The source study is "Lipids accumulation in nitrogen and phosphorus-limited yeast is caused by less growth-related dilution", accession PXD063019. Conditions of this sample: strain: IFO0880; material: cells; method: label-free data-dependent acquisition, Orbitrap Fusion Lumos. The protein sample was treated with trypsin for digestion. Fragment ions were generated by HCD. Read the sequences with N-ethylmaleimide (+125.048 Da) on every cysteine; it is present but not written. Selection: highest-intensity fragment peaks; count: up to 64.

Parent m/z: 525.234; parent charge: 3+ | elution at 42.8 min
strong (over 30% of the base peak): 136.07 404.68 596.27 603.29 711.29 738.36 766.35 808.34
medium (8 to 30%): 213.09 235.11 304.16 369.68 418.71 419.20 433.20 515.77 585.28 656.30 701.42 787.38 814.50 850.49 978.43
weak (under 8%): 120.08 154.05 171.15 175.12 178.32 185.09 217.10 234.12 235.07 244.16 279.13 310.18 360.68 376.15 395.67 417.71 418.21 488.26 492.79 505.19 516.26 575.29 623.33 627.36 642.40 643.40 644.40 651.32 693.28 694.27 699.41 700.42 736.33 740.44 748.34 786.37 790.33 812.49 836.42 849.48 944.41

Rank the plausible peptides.
DFRPSYPDYEER
Confidence: 0.99
Other candidates: none

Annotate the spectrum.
{"y1 +R": 175.12, "y2 +E": 304.16, "y3 +E": 433.20, "y4 +Y": 596.27, "y5 +D": 711.29, "y6 +P": 808.34, "y6++": 404.68, "y10++": 656.30, "b3 +DFR": 419.20, "b4 +P": 516.26, "b5 +S": 603.29, "b6 +Y": 766.35, "b8 +PD": 978.43, "y5-H2O": 693.28, "y5-NH3": 694.27, "y6-H2O": 790.33, "y6-H2O++": 395.67, "b5-H2O": 585.28, "b6-H2O": 748.34, "a2": 235.11, "a4": 488.26, "a5": 575.29, "a6": 738.36, "internal-PS": 185.09, "internal-PD": 213.09, "internal-YPD": 376.15, "internal-PDYE": 505.19, "immonium F": 120.08, "immonium Y": 136.07}

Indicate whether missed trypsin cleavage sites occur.
The peptide contains none.